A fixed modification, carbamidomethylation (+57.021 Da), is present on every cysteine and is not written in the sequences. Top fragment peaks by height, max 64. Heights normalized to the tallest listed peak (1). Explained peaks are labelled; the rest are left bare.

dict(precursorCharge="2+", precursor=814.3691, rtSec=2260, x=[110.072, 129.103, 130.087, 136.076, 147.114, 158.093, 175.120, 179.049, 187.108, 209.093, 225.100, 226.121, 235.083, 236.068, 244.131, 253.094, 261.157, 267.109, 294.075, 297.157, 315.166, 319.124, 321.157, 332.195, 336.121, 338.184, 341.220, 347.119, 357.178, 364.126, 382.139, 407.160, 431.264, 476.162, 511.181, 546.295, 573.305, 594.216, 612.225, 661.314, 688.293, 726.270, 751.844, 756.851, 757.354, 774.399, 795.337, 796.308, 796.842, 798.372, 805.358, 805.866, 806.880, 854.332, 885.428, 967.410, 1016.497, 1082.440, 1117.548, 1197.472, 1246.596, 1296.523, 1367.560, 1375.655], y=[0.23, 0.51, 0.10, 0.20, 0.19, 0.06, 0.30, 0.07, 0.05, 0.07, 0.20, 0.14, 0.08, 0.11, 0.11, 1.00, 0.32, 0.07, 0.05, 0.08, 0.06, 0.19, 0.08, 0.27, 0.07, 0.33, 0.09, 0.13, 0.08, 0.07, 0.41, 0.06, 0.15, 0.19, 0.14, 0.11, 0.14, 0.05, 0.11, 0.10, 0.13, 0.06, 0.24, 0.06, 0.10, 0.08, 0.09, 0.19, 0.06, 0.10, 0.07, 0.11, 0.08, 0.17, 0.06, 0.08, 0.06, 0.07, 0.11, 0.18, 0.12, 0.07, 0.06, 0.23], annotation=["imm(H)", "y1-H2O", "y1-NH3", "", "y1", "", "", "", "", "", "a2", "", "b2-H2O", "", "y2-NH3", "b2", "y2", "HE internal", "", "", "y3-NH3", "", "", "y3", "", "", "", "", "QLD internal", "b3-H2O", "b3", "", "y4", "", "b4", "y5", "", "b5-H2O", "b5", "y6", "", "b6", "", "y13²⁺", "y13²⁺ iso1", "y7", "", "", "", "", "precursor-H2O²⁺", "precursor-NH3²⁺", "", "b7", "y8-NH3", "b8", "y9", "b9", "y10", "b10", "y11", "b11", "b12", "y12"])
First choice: DHEETNQLDDVANK
How sure: confident, 99%
Elemental formula: C65H102N20O29
Cleavages seen: 13 of 13
Source protein: Protein phosphatase (PTC7, A0A1D8PL06)
Position in protein: 291-304
Protein's organism: Candida albicans
Neutral mass: 1626.724 Da

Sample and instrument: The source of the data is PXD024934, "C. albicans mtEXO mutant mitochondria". The sample is from Candida albicans. Experimental condition: material: isolated mitochondria; extract: FASP trypsin digest. Digested with trypsin. Acquired on LTQ Orbitrap Elite with HCD.